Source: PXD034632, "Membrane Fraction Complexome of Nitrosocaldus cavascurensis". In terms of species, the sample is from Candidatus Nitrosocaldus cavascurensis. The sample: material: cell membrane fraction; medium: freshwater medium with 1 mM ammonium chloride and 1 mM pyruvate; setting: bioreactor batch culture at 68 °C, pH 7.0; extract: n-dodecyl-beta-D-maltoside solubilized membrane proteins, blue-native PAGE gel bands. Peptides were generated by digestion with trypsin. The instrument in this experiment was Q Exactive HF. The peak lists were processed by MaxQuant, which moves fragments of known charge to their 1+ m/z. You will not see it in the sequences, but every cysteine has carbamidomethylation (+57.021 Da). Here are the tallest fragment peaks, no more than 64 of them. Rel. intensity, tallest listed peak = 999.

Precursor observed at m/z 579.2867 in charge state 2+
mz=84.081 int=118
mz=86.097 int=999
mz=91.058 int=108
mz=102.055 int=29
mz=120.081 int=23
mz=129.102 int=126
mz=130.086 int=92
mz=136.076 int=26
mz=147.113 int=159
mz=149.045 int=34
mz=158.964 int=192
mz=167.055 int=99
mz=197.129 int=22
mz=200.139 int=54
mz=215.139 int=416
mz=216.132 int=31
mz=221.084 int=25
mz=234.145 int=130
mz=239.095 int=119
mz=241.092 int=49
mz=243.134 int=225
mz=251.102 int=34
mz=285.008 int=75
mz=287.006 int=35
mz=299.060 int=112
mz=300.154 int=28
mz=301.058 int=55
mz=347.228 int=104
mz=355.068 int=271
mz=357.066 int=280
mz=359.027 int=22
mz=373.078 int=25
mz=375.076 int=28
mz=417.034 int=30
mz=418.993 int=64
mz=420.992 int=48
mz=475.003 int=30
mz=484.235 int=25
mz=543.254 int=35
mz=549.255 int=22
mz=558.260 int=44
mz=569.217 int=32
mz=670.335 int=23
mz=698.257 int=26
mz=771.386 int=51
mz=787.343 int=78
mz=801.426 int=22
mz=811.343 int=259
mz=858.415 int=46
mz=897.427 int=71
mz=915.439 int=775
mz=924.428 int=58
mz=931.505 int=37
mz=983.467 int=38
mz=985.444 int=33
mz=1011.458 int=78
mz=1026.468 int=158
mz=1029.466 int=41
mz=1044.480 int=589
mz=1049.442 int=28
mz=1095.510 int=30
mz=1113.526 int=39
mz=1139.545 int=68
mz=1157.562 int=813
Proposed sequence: IEGSTSVDLSK with a sodium ion in place of a proton (+21.982 Da) (unlocalised), 90%
Protein: Peptide/opine/nickel ABC uptake transporter, substrate-binding protein (NCAV_0776, A0A2K5AQR5)
Protein positions: 722-732
Taxon: Candidatus Nitrosocaldus
Measured neutral mass: 1156.559 Da
Fragment assignments: 147.113 y1; 234.145 y2; 347.228 y3; 484.235 y4; 670.335 y6; 771.386 y7; 858.415 y8; 915.439 y9; 1044.480 y10; 243.134 b2; 300.154 b3; 811.343 b8; 924.428 b9; 1011.458 b10; 129.102 y1-H2O; 130.086 y1-NH3; 216.132 y2-H2O; 897.427 y9-H2O; 1026.468 y10-H2O; 215.139 a2; 983.467 a10; 1157.562 precursor; 251.102 int. D(na)L; 84.081 K-NH3 immonium; 86.097 L/I immonium; 102.055 E immonium